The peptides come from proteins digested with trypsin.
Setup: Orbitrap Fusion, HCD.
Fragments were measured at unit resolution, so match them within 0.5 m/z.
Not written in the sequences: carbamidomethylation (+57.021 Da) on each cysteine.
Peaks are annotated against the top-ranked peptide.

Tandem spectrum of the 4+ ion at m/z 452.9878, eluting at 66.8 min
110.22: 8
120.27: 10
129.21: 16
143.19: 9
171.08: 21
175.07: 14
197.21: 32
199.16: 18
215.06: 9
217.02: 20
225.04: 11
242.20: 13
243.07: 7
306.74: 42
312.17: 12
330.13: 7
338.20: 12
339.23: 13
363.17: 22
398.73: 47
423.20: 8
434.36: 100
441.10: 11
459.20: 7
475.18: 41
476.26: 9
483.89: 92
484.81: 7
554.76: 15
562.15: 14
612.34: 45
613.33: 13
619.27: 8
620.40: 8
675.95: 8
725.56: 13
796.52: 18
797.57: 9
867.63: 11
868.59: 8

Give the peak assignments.
immonium H at 110.22, y1 at 175.07, a2 at 215.06, b2-H2O at 225.04, y4²⁺ at 306.74, b3-H2O at 312.17, b3 at 330.13, y2 at 338.20, y5²⁺ at 363.17, y6²⁺ at 398.73, y7²⁺ at 434.36, b4-H2O at 441.10, b4 at 459.20, y3 at 475.18, y3+i at 476.26, y8²⁺ at 483.89, y10²⁺ at 562.15, y4 at 612.34, y4+i at 613.33, y11²⁺ at 619.27, y12²⁺ at 675.95, y5 at 725.56, y6 at 796.52, y6+i at 797.57, y7 at 867.63, y7+i at 868.59

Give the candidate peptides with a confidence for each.
#1 ELSELDGVVAAIHHYR, 99%

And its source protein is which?
Peptide chain release factor 1 (prfA, A9W1A4), residues 39 to 54.

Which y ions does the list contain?
y1, y2, y3, y4, y5, y6, y7, y8, y10, y11 and y12.